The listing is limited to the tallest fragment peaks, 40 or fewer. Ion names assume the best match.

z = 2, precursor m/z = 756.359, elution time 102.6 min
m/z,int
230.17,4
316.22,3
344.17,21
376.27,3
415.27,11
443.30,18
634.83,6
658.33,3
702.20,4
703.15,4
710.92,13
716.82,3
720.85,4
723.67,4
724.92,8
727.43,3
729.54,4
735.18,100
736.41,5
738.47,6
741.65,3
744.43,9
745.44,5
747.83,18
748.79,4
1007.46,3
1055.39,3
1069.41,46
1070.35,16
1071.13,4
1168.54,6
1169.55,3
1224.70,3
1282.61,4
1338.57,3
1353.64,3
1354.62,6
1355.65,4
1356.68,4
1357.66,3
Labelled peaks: 1069.41 is y8; 1168.54 is y9; 344.17 is b1; 443.30 is b2; 1007.46 is b6; 1224.70 is b8; 316.22 is a1; 415.27 is a2; 1070.35 is y8 13C; 1169.55 is y9 13C
Peptide matches:
1. (tmt)-NVPC(cam)C(cam)FGC(cam)LR (probable)
Formula: C60[13C]4H103N18[15N]O17S3 | Calculated monoisotopic mass: 1510.7046 Da | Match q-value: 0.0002 | Protein match: Adhesion G protein-coupled receptor L4 (ADGRL4, Q9HBW9) | Taxon: Homo sapiens | Residues the ladder does not order: P3-F6, G7-C8, L9-R10

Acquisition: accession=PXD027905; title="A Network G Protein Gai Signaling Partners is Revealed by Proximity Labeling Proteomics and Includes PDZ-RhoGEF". Species of origin: Homo sapiens. The study used BioID2 proximity labeling in intact cells to find proteins that selectively interact with the GTP-bound (active) form of Gαi1. Biotinylated proteins from cells expressing BioID2-tagged Gαi1 constructs, including a constitutively active mutant, were compared by TMT 10-plex quantitative proteomics. All conditions are multiplexed in one pooled, fractionated sample. The proteins underwent trypsin digestion. The instrument was Orbitrap Fusion, and the fragmentation method was CID. The fragment scans are low resolution (about ±0.5 m/z).